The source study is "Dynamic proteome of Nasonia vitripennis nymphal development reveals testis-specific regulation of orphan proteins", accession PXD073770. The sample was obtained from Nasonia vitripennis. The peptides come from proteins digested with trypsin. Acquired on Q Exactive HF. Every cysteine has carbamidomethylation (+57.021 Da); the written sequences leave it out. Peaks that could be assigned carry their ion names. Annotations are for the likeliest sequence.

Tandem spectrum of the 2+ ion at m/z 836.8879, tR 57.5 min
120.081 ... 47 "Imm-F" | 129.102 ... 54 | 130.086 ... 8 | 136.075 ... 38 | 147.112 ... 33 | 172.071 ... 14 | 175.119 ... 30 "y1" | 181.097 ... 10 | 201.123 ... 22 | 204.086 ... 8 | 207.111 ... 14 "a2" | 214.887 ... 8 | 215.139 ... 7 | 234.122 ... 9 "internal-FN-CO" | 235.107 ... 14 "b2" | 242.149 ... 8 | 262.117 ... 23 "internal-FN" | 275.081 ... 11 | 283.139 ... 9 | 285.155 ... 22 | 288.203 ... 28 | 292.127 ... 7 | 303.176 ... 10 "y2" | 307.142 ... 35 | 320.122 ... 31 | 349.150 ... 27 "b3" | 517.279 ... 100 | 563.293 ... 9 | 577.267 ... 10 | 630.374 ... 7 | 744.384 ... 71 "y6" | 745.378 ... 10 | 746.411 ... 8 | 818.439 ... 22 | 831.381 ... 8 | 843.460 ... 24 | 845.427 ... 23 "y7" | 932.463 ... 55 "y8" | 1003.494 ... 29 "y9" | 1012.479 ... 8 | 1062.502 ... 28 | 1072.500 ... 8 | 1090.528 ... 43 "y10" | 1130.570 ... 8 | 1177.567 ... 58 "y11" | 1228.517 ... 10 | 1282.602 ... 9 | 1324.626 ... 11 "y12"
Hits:
- SFNFSSASTPNMVQR 99%
Modified residues: none; Calculated mass: 1671.7675 Da; Error: -3.7 ppm; Matched intensity: 43%; Bonds covered: 10 of 14; From protein: AAA+ ATPase domain-containing protein (A0A7M7H7B5); Location: 2376-2390; Taxon: Nasonia vitripennis